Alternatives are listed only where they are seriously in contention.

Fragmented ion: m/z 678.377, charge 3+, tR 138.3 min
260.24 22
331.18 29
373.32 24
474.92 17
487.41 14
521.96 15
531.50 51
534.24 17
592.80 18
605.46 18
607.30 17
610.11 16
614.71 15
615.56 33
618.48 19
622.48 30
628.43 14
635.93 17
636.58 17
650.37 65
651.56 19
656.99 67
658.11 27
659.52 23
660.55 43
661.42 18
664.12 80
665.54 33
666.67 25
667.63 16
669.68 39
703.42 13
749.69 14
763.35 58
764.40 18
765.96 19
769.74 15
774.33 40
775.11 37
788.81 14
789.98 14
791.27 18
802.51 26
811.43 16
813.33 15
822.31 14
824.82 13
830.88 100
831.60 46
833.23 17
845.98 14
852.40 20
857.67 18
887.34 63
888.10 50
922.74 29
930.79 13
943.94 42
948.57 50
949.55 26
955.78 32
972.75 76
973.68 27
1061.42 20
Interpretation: C(cam)GIVGYIGQLDAK(carb)EILLK (confidence 90%)
Modified residues: carbamidomethylation on C1 and carbamylation on K13 | Theoretical neutral mass: 2032.1027 Da | Cleavages seen: 12 of 17 | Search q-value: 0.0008 | Source protein: Glutamine--fructose-6-phosphate aminotransferase [isomerizing] (glmS, P0CI73) | Taxon: Bacillus subtilis | Neutral mass: 2032.109 Da
Peak identities: 260.24 [y2], 373.32 [y3], 615.56 [y5], 857.67 [y7], 972.75 [y8], 607.30 [y10^2], 635.93 [y11^2], 852.40 [y15^2], 331.18 [b3], 487.41 [b5], 650.37 [b6], 763.35 [b7], 948.57 [b9], 474.92 [b9^2], 1061.42 [b10], 531.50 [b10^2], 830.88 [b15^2], 887.34 [b16^2], 943.94 [b17^2], 774.33 [y13^2 or b14^2], 802.51 [y14^2 or b8-H2O], 651.56 [b6 isotope], 764.40 [b7 isotope], 949.55 [b9 isotope], 973.68 [y8 isotope]

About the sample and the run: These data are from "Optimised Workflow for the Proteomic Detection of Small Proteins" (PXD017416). The sample material stems from Bacillus subtilis subsp. subtilis str. 168. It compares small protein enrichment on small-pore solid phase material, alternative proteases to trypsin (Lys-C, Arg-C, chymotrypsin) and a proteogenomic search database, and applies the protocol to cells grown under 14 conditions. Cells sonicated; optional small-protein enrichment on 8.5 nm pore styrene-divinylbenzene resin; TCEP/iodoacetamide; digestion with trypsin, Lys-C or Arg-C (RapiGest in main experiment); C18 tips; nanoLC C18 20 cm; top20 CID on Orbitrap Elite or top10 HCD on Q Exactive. Sample conditions: strain: 168 trp+; material: cells; extract: Lys-C digest; method: LTQ Orbitrap Elite, CID. Protein digestion was performed with trypsin. Fragmented by CID. Fragments were measured at unit resolution, so match them within 0.5 m/z.